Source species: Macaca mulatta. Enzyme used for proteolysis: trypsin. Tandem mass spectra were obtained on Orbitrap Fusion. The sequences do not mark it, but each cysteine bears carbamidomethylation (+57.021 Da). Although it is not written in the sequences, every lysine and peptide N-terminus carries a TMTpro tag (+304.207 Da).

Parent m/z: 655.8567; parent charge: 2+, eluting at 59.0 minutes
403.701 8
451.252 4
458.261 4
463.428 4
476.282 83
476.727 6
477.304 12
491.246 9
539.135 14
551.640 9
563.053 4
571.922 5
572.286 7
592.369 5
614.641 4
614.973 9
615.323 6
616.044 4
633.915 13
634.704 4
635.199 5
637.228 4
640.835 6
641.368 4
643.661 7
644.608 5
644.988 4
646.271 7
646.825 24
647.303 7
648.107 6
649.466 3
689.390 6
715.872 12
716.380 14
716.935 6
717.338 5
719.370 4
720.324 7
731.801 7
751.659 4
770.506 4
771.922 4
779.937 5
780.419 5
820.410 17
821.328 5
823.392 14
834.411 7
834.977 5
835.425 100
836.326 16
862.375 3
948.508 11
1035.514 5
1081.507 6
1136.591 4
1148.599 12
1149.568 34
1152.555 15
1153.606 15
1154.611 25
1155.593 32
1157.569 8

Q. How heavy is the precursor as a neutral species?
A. 1309.699 Da [(m/z − 1.00728) × 2].

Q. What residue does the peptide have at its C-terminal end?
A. That is arginine (R).

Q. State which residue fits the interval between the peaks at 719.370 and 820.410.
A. The residue mass of threonine (T) is 101.048, which matches the gap of 101.040.

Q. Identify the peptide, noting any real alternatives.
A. WTQDLSTR
Match confidence: firm

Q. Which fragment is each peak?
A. {"y4+": 476.28, "y6+ +QD": 719.37, "y7+ +T": 820.41, "b4+": 835.43, "b5+ +L": 948.51, "b7+ +ST": 1136.59}

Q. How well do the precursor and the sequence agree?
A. m/z calculated: 655.8548. Resulting error: +2.9 ppm.